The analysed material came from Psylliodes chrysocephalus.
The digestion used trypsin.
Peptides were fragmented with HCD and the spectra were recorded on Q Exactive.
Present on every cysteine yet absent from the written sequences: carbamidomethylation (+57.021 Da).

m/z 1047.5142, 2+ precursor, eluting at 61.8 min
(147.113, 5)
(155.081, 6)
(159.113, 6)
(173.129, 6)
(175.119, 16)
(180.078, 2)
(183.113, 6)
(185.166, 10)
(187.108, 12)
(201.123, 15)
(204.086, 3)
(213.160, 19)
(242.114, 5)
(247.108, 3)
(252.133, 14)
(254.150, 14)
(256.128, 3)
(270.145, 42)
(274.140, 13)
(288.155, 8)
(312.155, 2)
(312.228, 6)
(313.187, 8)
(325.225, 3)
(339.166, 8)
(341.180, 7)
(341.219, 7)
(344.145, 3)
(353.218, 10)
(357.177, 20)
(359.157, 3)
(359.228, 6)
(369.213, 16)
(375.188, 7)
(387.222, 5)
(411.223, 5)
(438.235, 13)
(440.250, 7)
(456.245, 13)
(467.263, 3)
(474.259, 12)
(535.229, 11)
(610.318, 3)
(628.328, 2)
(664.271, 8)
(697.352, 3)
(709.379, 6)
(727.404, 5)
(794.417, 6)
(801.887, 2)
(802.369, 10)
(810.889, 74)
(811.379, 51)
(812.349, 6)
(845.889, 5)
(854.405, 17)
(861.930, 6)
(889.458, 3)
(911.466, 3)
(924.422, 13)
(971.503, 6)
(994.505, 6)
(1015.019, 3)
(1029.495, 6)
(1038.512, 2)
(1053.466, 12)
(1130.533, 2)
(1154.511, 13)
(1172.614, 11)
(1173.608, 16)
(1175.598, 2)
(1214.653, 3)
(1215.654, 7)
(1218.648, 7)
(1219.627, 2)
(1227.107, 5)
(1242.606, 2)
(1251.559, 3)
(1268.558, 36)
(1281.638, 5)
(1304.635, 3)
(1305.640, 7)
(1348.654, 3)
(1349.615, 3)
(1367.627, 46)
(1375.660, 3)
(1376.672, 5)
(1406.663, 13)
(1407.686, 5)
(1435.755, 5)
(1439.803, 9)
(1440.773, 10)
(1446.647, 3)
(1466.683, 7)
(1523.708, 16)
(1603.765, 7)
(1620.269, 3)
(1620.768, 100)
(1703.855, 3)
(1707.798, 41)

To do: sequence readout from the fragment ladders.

The neutral mass is 2093.014 Da for the 2+ precursor at m/z 1047.5142.

y series from the C-terminal end, starting value H2O + H+ (19.018):
y1 175.119: +156.101 = R
y 535.229: +360.110 = a gap (residues unknown)
y 664.271: +129.042 = E
y 924.422: +260.151 = a gap (could be F + L/I, in either order)
y 1053.466: +129.044 = E
y 1154.511: +101.045 = T
y 1268.558: +114.047 = N
y 1367.627: +99.069 = V
y 1466.683: +99.056 = V
y 1523.708: +57.025 = G
y 1620.768: +97.060 = P
y 1707.798: +87.030 = S
End of the y ladder to MH+: 386.22 = a gap (residues unknown)

In the b series, reading runs from the N-terminus and begins at a proton (1.007):
b2 201.123: +200.116 = a gap (could be L/I + S, or T + V, in either order)
b3 288.155: +87.032 = S
b4 387.222: +99.067 = V
b5 474.259: +87.037 = S
b7 628.328: +154.069 = a gap (could be G + P, in either order)
b8 727.404: +99.076 = V

These singly charged ions give only part of the sequence: [gap 200.116]SVSPGVVNTE[gap 260.151]E[gap 360.110]R.

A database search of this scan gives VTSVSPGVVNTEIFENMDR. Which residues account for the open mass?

VT accounts for the 200.116 gap (calc. 200.116).
IF accounts for the 260.151 gap (calc. 260.152).
NMD accounts for the 360.110 gap (calc. 360.110).
The peptide's calculated mass is 2093.010 Da.

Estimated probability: 99%
Ion assignments:
| m/z | ion |
|---|---|
| 175.119 | y1 |
| 535.229 | y4 |
| 664.271 | y5 |
| 924.422 | y7 |
| 1053.466 | y8 |
| 1154.511 | y9 |
| 1268.558 | y10 |
| 1367.627 | y11 |
| 1466.683 | y12 |
| 1523.708 | y13 |
| 1620.768 | y14 |
| 810.889 | y14(2+) |
| 1707.798 | y15 |
| 854.405 | y15(2+) |
| 201.123 | b2 |
| 288.155 | b3 |
| 387.222 | b4 |
| 474.259 | b5 |
| 628.328 | b7 |
| 727.404 | b8 |
| 1349.615 | y11-H2O |
| 801.887 | y14-H2O(2+) |
| 802.369 | y14-NH3(2+) |
| 845.889 | y15-NH3(2+) |
| 183.113 | b2-H2O |
| 270.145 | b3-H2O |
| 369.213 | b4-H2O |
| 456.245 | b5-H2O |
| 610.318 | b7-H2O |
| 173.129 | a2 |
| 359.228 | a4 |
| 1038.512 | precursor-H2O(2+) |
| 155.081 | int. PG |
| 159.113 | int. SV-CO |
| 187.108 | int. SV |
| 242.114 | int. SPG |
| 254.150 | int. PGV |
| 256.128 | int. SVS-H2O |
| 274.140 | int. SVS |
| 313.187 | int. VVN |
| 341.180 | int. VSPG |
| 353.218 | int. PGVV |
| 375.188 | int. TSVS |
| 467.263 | int. PGVVN |